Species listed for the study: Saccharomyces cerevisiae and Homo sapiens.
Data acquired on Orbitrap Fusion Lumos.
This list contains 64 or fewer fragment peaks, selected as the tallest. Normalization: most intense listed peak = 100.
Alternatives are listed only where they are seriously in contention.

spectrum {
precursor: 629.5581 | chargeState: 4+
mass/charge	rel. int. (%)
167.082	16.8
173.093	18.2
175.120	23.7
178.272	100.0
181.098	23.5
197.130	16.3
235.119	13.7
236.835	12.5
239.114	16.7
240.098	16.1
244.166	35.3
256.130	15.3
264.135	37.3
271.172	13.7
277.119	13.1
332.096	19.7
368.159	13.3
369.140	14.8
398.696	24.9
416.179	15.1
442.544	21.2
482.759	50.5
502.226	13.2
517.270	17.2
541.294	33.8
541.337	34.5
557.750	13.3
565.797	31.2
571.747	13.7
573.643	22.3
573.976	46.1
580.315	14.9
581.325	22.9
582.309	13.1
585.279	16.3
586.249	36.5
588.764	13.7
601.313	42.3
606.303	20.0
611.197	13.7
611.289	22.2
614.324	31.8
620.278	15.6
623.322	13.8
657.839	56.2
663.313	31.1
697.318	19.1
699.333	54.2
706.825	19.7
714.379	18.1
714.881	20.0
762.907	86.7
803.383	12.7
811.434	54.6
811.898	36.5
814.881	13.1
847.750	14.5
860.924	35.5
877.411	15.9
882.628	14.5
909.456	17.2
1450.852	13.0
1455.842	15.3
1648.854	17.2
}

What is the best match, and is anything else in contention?
AEEQQLPPPLSPPS(ph)PSTPNHRR (0.98)

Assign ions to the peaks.
762.91 (y14-H3PO4²⁺), 657.84 (y12-H3PO4²⁺), 811.43 (y15-H3PO4²⁺), 699.33 (b6), 482.76 (y8²⁺), 586.25 (b5), 811.90 (y14²⁺), 614.32 (y11-H3PO4²⁺), 565.80 (y10-H3PO4²⁺), 663.31 (y11²⁺), 175.12 (y1), 442.54 (y11³⁺), 606.30 (y16³⁺), 714.88 (y13-H3PO4²⁺ 13C), 706.83 (y12²⁺), 173.09 (a2), 714.38 (y13-H3PO4²⁺), 517.27 (y9-H3PO4²⁺), 557.75 (y9-NH3²⁺), 803.38 (y14-NH3²⁺)